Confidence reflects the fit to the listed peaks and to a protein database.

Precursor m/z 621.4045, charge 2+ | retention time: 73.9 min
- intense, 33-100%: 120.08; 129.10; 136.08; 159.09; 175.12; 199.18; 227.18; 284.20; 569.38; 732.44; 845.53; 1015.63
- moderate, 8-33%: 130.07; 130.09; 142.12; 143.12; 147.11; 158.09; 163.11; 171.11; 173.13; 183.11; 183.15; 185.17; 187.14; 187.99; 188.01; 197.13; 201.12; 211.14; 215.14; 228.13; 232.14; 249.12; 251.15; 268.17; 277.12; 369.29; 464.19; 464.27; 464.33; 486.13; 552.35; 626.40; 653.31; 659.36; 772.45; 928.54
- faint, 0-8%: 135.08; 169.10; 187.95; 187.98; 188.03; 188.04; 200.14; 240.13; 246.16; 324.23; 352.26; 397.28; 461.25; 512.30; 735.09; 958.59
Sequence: unknown
Neutral mass: 1240.794 Da

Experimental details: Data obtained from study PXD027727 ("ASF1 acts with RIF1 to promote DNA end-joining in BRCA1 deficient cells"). Species of origin: Homo sapiens. Conditions of this sample: strain: HEK293T; material: cells; genotype: overexpression of SFB-tagged ASF1A; treatment: bait: SFB-ASF1A; extract: tandem affinity purification. The protease used was trypsin. Fragmentation: HCD; instrument: Q Exactive HF.